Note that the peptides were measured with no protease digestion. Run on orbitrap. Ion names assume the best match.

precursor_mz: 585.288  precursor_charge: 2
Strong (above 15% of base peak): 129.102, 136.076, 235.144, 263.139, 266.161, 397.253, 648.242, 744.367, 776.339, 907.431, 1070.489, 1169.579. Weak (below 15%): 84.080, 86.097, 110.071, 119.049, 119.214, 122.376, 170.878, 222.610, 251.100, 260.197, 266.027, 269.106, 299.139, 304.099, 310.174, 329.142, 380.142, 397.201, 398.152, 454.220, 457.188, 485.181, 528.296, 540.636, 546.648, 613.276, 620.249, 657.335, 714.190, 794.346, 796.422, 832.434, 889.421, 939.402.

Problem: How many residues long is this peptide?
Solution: Number of residues: 9.

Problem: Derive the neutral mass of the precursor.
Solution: Multiplying (m/z − 1.00728) by 2 gives a neutral mass of 1168.561 Da.

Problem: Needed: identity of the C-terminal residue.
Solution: Leucine or isoleucine (L/I).

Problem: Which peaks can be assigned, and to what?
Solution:
84.080 → Imm-K-NH3
86.097 → Imm-L/I
110.071 → Imm-H
136.076 → Imm-Y
235.144 → a2
251.100 → internal YS
260.197 → y2
263.139 → b2
266.161 → internal HK
269.106 → internal MH
380.142 → internal YSE
397.201 → internal MHK
397.253 → y3
454.220 → y7(2+)
485.181 → internal SEMH
528.296 → y4
657.335 → y5
744.367 → y6
889.421 → y7-H2O
907.431 → y7
1070.489 → y8

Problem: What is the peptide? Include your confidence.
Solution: VYYSEMHKI
Certainty: 99%
Also possible: none